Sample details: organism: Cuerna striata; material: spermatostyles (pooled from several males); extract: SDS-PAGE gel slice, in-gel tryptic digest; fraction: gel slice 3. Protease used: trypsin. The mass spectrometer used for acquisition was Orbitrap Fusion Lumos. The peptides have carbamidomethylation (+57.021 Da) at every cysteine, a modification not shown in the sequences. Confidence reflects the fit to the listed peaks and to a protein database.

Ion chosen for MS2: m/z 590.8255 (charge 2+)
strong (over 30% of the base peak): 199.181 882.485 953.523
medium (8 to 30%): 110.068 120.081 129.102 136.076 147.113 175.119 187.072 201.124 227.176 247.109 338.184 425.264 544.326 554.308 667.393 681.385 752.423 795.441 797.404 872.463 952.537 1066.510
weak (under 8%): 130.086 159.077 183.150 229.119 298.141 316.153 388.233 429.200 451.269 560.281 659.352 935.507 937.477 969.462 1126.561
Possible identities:
1. DLSLAHAVAQR (confidence 0.99)
PTMs: none
Error: +0.4 ppm
Share of listed intensity explained: 23%
Bonds covered: 6 of 10
From protein: 3-hydroxyisobutyrate dehydrogenase (g.9512, A0A1B6GZS7)
Protein positions: 282-292
Precursor neutral mass: 1179.636 Da
Fragment annotation: {"175.119": "y1", "544.326": "y5", "681.385": "y6", "752.423": "y7", "952.537": "y9", "229.119": "b2", "316.153": "b3", "935.507": "y9-NH3", "298.141": "b3-H2O", "201.124": "a2"}
Another precursor seems to contribute: LIASQLELHR (2+, m/z 590.35): b2 227.176, y3 425.264, y4 554.308, y5 667.393, y7 882.485, y8 953.523